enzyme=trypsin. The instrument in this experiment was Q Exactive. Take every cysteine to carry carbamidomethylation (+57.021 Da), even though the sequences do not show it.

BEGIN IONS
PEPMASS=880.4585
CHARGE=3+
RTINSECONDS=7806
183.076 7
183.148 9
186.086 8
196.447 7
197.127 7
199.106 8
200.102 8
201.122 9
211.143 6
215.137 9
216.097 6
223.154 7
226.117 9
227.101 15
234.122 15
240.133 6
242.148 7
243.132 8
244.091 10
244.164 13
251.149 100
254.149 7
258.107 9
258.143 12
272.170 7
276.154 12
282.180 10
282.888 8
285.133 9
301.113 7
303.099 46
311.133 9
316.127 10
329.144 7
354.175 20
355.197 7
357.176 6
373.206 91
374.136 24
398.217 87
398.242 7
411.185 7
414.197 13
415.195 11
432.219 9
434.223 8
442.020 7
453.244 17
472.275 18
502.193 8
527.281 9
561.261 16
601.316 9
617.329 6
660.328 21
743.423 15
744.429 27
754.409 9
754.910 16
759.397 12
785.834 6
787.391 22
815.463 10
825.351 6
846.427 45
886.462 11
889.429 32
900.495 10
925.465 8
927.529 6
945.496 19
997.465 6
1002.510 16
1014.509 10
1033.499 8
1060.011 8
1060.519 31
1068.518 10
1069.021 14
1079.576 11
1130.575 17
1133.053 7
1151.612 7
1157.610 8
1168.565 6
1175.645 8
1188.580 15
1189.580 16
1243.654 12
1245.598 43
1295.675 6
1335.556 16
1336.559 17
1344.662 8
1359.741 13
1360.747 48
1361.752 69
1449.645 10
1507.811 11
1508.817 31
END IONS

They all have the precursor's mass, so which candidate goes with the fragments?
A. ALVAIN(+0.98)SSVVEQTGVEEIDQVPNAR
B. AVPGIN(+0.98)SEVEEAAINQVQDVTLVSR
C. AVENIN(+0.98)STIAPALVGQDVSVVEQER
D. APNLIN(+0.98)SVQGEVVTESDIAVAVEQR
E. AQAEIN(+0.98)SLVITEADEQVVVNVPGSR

AVENIN(+0.98)STIAPALVGQDVSVVEQER, choice C.

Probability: 95%
What each peak is: y3 +QER 432.219, y4 +E 561.261, y5 +V 660.328, y6 +V 759.397, y7 +S 846.427, y8 +V 945.496, y9 +D 1060.519, y10 +Q 1188.580, y11 +G 1245.598, y12 +V 1344.662, b4 414.197, b5 +I 527.281, b10 1014.509, b13 +PAL 1295.675, y3-NH3 415.195, b9-H2O 925.465, y10 M+1 1189.580